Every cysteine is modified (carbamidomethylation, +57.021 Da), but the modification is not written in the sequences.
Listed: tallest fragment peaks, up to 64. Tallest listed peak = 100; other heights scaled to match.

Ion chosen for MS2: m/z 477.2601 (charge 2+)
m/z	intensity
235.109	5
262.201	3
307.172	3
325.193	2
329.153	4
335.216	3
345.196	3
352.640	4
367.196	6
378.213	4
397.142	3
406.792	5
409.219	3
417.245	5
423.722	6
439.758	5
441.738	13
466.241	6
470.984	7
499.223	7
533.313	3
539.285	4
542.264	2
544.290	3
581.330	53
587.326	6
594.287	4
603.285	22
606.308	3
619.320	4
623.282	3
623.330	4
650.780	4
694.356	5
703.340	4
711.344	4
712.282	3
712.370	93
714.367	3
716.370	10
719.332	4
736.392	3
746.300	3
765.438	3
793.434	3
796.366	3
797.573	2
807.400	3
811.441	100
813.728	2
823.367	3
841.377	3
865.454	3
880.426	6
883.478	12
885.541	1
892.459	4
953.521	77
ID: AAVMK(hib)YGK (90%)
Modified residues: hydroxyisobutyrylation on K5
Elemental formula: C43H72N10O12S
Calculated monoisotopic mass: 952.5052 Da
Backbone bonds with an ion: 6 of 7
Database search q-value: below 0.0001
Order not shown by the fragments: Y6-G7
Peak labels: y3 at 367.196, y7(2+) at 441.738, y4 at 581.330, b5 at 587.326, y5 at 712.370, b7 at 807.400, y6 at 811.441, y7-17 at 865.454

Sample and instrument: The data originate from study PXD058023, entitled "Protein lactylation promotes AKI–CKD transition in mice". Derived from Mus musculus. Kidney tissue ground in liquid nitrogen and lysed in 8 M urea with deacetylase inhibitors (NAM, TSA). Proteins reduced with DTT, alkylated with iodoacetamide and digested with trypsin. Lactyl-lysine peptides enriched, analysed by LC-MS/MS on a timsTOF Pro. Sample conditions: material: kidney. Protein digestion was performed with trypsin. Acquired on timsTOF Pro. Fragments with a clear isotope pattern were recalculated as singly charged ions.